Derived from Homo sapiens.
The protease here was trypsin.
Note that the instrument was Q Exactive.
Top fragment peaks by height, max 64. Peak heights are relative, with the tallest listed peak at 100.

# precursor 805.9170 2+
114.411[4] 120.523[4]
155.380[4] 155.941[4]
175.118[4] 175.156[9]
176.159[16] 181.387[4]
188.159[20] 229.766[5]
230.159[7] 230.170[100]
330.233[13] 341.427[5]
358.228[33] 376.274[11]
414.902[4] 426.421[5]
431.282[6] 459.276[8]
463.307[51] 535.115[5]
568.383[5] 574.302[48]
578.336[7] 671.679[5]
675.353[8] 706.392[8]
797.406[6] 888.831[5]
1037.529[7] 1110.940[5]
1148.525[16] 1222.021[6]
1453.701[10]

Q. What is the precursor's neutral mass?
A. 1609.819 Da, where the mass equals 2 times (m/z − 1.00728).

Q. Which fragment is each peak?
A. 376.27 (y1 +K(+229.16)) | 463.31 (y2 +S) | 578.34 (y3 +D) | 706.39 (y4 +Q) | 1037.53 (y7 +TET) | 358.23 (b1 +(+229.16)-Q) | 459.28 (b2 +T) | 574.30 (b3 +D) | 675.35 (b4 +T) | 1148.53 (b8) | 330.23 (a1) | 431.28 (a2) | 797.41 (precursor-NH3++) | 230.17 (tag ion)

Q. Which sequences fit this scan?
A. (+229.16)-QTDTETQDSK(+229.16) 0.99

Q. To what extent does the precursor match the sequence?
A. The expected m/z is 805.9173, making the error -0.4 ppm.

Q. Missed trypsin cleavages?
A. None.

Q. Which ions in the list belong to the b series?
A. b1, b2, b3, b4 and b8.

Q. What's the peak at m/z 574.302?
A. m/z: 574.302 | Ion: b3 | Description: the first 3 residues (QTD), charge 1+